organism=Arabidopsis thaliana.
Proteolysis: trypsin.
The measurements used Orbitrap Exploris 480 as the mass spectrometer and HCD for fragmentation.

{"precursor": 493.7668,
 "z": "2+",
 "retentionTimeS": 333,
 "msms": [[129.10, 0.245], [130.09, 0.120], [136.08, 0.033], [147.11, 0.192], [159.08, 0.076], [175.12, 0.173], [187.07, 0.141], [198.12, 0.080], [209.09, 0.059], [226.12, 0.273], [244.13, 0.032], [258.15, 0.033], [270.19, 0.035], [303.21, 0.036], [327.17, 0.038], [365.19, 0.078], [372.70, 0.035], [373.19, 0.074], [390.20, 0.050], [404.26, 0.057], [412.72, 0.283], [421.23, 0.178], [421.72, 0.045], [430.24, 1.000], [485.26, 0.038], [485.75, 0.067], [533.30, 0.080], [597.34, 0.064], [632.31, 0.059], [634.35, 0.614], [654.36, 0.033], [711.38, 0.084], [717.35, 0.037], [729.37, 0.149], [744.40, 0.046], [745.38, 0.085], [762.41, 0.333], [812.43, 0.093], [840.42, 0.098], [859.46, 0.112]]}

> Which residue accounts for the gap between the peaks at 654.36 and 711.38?
Here the gap is 57.02, a match for glycine (G) with its residue mass of 57.02.

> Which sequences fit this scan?
* RIPTEGGEK, 99%

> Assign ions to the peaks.
129.10  y1-H2O
130.09  y1-NH3
147.11  y1
258.15  y2-H2O
270.19  b2
390.20  y4
485.26  precursor-NH3^2
597.34  b5
654.36  b6
711.38  b7
717.35  y7
812.43  y8-H2O
840.42  b8

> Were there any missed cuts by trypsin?
The sequence shows 1: after R1.

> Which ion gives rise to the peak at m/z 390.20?
m/z: 390.20 | Ion: y4 | Description: the last 4 residues (GGEK), charge 1+

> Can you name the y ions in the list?
y1, y4 and y7.